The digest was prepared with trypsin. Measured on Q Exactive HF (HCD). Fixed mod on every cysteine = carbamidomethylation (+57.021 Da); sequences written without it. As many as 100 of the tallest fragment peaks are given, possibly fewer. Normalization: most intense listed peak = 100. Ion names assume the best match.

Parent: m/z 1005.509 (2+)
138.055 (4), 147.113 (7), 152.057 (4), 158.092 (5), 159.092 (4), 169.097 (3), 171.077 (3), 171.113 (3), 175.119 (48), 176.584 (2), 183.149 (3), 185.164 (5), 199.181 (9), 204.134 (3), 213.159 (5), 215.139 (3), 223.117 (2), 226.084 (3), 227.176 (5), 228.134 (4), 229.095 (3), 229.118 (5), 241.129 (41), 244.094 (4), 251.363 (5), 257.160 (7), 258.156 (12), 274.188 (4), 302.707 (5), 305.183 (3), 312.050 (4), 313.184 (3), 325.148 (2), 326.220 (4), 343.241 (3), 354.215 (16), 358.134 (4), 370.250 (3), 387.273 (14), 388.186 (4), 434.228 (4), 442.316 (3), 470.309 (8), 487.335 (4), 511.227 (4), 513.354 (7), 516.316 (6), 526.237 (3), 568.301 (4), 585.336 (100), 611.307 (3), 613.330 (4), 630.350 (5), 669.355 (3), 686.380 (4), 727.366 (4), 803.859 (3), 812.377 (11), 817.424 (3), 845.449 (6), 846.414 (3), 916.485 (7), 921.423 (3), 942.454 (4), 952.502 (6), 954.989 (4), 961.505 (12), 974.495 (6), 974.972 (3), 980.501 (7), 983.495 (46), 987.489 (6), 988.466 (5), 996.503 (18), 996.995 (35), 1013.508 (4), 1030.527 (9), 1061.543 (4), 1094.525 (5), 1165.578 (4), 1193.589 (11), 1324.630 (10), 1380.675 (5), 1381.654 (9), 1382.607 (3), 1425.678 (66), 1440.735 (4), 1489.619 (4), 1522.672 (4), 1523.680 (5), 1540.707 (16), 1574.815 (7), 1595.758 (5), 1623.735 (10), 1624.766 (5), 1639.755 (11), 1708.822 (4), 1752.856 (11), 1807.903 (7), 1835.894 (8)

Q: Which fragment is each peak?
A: 175.12 y1 +R | 274.19 y2 +V | 387.27 y3 +L | 516.32 y4 +E | 845.45 y7 +TNN | 916.49 y8 +A | 1030.53 y9 +N | 1193.59 y10 +Y | 1324.63 y11 +M | 1425.68 y12 +T | 1540.71 y13 +D | 1752.86 y15 +IV | 954.99 y16^2+ +R | 258.16 b2 +TR | 470.31 b4 +IV | 585.34 b5 +D | 686.38 b6 +T | 817.42 b7 +M | 1094.53 b9 +YN | 1165.58 b10 +A | 1623.74 b14 | 812.38 b14^2+ | 1835.89 b16 +LV | 158.09 y1-17 | 257.16 y2-17 | 613.33 y5-17 | 727.37 y6-17 | 1013.51 y9-17 | 1523.68 y13-17 | 241.13 b2-17 | 354.22 b3-17 | 669.36 b6-17 | 803.86 b14-17^2+ | 442.32 a4 | 1595.76 a14 | 1807.90 a16 | 996.50 precursor-18^2+ | 997.00 precursor-17^2+ | 185.16 int(IV-28) | 213.16 int(IV) | 226.08 int(NE-18) | 229.10 int(NN) | 244.09 int(NE) | 358.13 int(NNE)

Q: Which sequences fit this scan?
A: TRIVDTMYNATNNELVR
Estimated probability: 99%

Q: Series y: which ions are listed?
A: y1, y2, y3, y4, y7, y8, y9, y10, y11, y12, y13, y15 and y16.

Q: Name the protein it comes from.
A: Small ribosomal subunit protein eS8 (rps-8, P48156, Caenorhabditis elegans), residues 76 to 92.